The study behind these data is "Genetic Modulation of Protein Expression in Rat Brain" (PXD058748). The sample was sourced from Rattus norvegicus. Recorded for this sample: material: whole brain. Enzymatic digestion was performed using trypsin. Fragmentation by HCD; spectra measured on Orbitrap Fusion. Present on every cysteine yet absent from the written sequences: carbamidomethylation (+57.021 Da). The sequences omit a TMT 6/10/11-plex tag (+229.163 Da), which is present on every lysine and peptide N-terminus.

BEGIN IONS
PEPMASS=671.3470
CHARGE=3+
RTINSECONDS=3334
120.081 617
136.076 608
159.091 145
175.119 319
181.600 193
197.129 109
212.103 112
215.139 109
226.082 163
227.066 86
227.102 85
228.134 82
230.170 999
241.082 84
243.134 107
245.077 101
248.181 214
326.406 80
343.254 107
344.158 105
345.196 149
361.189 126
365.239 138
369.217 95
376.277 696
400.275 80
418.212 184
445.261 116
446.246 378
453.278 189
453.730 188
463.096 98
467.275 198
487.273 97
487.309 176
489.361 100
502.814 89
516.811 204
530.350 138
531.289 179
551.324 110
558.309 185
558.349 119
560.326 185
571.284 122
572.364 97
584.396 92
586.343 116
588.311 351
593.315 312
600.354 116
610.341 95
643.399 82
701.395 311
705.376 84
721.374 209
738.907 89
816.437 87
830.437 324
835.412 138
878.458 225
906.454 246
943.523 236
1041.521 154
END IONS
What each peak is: {"Imm-F": 120.081, "Imm-Y": 136.076, "y1": 175.119, "int. LGG": 228.134, "tag ion": 230.170, "y3-NH3": 344.158, "b2": 446.246, "y5": 531.289, "y6-NH3": 571.284, "y6": 588.311, "b3": 593.315, "y7": 701.395, "b4": 721.374, "y8": 830.437, "b5": 835.412, "a6": 878.458, "b6": 906.454, "y9": 943.523}
Peptide candidates:
- TDFQNAYIELGGLGER [high, 99%]
PTMs: only the fixed ones; Chemical formula: C86[13C]4H139N22[15N]O29; Theoretical neutral mass: 2011.0214 Da; Matched intensity: 47%